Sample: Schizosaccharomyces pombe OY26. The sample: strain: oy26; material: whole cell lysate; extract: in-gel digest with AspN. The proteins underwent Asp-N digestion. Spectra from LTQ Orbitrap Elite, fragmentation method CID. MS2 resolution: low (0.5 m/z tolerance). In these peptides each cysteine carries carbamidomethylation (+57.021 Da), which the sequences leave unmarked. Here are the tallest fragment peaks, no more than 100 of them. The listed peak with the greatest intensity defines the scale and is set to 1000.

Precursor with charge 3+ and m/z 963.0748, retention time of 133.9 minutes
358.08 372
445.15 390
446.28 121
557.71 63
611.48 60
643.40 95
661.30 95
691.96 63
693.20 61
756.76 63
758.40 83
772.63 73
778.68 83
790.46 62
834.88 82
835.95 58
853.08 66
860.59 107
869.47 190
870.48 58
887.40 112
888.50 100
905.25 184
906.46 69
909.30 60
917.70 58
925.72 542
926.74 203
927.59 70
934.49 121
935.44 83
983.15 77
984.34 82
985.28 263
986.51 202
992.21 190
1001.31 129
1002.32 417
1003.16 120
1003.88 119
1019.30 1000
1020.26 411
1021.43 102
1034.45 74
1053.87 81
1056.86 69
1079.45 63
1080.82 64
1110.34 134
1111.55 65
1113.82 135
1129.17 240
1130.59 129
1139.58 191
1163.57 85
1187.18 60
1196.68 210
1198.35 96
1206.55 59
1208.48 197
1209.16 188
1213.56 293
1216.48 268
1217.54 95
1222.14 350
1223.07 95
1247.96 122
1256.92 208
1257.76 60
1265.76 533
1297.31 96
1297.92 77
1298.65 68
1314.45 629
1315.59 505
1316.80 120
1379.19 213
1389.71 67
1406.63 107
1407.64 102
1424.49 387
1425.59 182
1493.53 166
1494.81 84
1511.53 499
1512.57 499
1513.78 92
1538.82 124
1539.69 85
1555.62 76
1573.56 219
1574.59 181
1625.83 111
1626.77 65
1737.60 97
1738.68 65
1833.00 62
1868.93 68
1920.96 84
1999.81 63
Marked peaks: 358.08: y_3, 445.15: y_4, 446.28: y_4 M+1, 661.30: y_6, 905.25: b_7, 985.28: b_17 2+, 1001.31: b_8-H2O, 1002.32: b_8-NH3, 1003.16: b_8-NH3 M+1, 1019.30: b_8, 1020.26: b_8 M+1, 1034.45: y_9, 1113.82: b_19 2+, 1222.14: b_21 2+, 1265.76: b_22 2+, 1314.45: b_11, 1315.59: b_11 M+1, 1555.62: y_14-H2O, 1573.56: y_14, 1574.59: y_14 M+1
Assignment: DSFFNFFNPPTPPSEEDEESESPEL [confident, 99%]
Mass error: -0.2 ppm; Intensity explained: 38%; From protein: Putative nucleosome assembly protein C364.06 (SPCC364.06, O59797); Position in protein: 284-308; Species: Schizosaccharomyces pombe; Precursor neutral mass: 2886.203 Da; Residues the ladder does not order: D1-F7, P9-T11, P12-E16, S20-E21, P23-L25